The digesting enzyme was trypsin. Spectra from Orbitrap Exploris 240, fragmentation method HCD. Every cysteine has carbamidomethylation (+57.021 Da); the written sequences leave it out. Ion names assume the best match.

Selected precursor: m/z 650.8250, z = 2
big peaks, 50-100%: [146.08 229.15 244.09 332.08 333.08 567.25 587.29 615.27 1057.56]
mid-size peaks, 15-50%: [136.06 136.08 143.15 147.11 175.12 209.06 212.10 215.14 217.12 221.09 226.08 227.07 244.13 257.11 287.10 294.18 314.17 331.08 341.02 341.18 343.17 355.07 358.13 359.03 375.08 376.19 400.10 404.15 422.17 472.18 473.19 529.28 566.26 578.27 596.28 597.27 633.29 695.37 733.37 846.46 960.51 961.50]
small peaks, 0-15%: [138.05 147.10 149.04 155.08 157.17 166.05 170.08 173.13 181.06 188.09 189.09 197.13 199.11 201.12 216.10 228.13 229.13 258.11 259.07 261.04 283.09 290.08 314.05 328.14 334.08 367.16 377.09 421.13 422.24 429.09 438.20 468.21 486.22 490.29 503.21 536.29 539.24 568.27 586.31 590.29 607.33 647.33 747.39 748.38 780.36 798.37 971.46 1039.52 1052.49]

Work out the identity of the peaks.
147.11 y1 | 490.29 y4 | 733.37 y6 | 846.46 y7 | 960.51 y8 | 1057.56 y9 | 529.28 y9++ | 244.09 b2 | 568.27 b5 | 226.08 b2-H2O | 227.07 b2-NH3 | 216.10 a2 | 486.22 internal LNEE

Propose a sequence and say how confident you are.
DQPNLNEETIK (prob. 99%)

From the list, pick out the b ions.
b2 and b5.

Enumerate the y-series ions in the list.
y1, y4, y6, y7, y8 and y9.

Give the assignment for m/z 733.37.
m/z 733.37 is assigned as y6, that is, the last 6 residues (NEETIK), charge 1+.

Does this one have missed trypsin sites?
No missed sites.